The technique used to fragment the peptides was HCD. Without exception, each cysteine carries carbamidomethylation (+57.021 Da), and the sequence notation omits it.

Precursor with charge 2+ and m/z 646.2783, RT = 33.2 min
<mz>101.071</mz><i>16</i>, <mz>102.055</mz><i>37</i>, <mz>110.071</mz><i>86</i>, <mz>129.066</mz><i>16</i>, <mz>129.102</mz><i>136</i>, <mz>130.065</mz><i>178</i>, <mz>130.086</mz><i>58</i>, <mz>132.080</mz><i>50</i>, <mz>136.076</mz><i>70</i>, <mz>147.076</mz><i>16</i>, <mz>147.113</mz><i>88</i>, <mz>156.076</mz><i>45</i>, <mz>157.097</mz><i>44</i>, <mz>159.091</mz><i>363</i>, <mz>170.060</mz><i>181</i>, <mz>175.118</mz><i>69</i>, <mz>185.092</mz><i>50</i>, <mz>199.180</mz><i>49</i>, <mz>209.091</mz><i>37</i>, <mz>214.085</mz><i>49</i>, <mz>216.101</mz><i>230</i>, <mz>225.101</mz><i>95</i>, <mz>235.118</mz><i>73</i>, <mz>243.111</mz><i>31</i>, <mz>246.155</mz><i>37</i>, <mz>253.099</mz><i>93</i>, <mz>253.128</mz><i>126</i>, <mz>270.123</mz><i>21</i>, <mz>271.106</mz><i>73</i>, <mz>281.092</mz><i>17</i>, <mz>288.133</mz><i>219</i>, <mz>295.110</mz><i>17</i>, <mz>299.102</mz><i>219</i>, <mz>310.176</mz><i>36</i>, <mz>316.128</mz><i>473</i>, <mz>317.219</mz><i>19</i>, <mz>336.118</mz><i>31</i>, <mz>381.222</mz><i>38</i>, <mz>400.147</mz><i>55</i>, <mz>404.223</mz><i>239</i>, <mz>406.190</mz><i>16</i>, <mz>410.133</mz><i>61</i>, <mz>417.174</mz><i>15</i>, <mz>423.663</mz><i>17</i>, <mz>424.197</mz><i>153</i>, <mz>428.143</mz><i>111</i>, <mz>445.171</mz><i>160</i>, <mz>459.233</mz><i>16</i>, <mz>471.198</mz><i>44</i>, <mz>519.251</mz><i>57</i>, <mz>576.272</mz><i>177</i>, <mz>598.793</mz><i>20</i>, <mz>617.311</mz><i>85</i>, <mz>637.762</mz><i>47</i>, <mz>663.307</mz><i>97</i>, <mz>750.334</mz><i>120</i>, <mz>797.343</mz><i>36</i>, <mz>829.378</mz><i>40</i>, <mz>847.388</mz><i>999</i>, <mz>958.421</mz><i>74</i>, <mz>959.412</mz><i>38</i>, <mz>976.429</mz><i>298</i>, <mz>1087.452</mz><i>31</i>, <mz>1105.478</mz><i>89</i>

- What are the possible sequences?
  WEEPSSGN(deam)GTAR (0.99)

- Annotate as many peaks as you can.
  175.118 y1, 246.155 y2, 404.223 y4, 519.251 y5, 576.272 y6, 663.307 y7, 750.334 y8, 847.388 y9, 424.197 y9^2+, 976.429 y10, 1105.478 y11, 316.128 b2, 445.171 b3, 829.378 y9-H2O, 958.421 y10-H2O, 959.412 y10-NH3, 1087.452 y11-H2O, 288.133 a2, 417.174 a3, 637.762 precursor-NH3^2+, 157.097 int(PS-CO), 185.092 int(PS), 102.055 immonium E, 159.091 immonium W

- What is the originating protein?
  Protein RCC2 (RCC2, Q9P258), residues 11 to 22.

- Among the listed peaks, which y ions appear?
  y1, y2, y4, y5, y6, y7, y8, y9, y10 and y11.